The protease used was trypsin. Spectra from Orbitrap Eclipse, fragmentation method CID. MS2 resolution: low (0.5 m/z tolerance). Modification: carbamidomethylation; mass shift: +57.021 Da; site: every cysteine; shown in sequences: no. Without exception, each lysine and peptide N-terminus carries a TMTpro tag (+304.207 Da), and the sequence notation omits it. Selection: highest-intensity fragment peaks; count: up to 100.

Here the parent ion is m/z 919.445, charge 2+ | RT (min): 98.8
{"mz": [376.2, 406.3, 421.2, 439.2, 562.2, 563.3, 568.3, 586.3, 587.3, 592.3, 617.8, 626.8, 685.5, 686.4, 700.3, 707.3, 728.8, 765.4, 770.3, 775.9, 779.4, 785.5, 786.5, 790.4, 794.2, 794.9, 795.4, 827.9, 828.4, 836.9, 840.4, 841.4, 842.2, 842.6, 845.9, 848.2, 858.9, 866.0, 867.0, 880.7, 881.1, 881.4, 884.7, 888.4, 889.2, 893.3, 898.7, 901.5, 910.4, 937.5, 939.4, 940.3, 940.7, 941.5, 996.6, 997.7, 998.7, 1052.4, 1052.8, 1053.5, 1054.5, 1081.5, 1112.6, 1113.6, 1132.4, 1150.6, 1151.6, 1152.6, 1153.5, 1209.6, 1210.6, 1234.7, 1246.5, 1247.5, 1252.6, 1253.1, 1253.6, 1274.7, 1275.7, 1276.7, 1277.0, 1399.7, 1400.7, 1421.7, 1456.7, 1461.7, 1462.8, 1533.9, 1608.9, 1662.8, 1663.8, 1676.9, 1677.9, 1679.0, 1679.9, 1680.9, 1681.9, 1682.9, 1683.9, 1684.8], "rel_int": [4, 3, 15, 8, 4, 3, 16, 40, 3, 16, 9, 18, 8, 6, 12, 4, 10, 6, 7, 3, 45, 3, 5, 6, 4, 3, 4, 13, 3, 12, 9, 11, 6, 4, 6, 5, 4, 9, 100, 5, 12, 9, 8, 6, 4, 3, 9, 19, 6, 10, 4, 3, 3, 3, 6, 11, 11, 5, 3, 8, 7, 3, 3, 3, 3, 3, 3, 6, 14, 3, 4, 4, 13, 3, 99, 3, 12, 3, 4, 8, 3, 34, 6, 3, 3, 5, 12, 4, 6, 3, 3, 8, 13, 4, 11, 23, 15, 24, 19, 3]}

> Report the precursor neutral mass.
1836.875 Da, the result of (m/z minus 1.00728) times 2.

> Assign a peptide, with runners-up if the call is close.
{"TGEPTFDTVFGTDF": "99%"}

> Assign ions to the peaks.
m/z 406.3: b1
m/z 421.2: y4-H2O
m/z 439.2: y4
m/z 586.3: y5
m/z 587.3: y5 iso1
m/z 592.3: b3
m/z 685.5: y6
m/z 790.4: b5
m/z 901.5: y8
m/z 910.4: prec-H2O++
m/z 937.5: b6
m/z 1052.4: b7
m/z 1153.5: b8
m/z 1234.7: b9-H2O
m/z 1246.5: y11
m/z 1247.5: y11 iso1
m/z 1252.6: b9
m/z 1399.7: b10
m/z 1400.7: b10 iso1
m/z 1456.7: b11

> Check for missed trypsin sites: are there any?
No.

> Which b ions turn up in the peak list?
b1, b3, b5, b6, b7, b8, b9, b10 and b11.

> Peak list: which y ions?
y4, y5, y6, y8 and y11.